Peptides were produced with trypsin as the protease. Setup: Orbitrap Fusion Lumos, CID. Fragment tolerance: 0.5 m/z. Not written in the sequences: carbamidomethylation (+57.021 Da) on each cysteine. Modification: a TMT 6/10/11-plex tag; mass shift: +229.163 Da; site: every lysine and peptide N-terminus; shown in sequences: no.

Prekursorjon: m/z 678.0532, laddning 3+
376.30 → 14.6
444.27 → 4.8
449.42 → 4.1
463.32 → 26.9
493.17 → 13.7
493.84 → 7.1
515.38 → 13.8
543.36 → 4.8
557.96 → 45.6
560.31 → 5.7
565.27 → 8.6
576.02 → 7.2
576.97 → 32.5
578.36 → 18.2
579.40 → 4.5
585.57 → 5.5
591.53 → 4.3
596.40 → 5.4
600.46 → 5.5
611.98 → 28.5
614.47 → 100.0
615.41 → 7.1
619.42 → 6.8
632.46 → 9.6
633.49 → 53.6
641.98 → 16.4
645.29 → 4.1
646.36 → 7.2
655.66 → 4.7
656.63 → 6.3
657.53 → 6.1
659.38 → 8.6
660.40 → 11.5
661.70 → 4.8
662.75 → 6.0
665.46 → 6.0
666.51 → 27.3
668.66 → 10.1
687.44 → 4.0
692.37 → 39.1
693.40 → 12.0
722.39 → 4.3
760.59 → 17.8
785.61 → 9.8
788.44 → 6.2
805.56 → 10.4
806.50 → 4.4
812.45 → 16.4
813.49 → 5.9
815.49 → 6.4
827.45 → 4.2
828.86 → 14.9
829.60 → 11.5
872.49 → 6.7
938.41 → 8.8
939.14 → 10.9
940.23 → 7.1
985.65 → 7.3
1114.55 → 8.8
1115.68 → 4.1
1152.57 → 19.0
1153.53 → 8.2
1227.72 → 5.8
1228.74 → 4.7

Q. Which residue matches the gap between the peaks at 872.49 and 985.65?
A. The residue mass of leucine or isoleucine (L/I) is 113.08, which matches the gap of 113.16.

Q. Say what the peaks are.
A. y1 +K at 376.30; y2 +S at 463.32; y3 +D at 578.36; y4 +N at 692.37; y5 +I at 805.56; b4 at 687.44; b5 +Q at 815.49; b6 +G at 872.49; b7 +I at 985.65; b7++ at 493.17; b8 +E at 1114.55; b8++ at 557.96; b9 +L at 1227.72; b9++ at 614.47; b12++ +IND at 785.61; b13++ +S at 828.86; y3-H2O at 560.31; y5-NH3 at 788.44; y7-H2O++ at 515.38; a4 at 659.38; y3 13C at 579.40; y4 13C at 693.40; y5 13C at 806.50; b8 13C at 1115.68; b9 13C at 1228.74

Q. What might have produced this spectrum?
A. VATWQGIELINDSK
Confidence in the match: high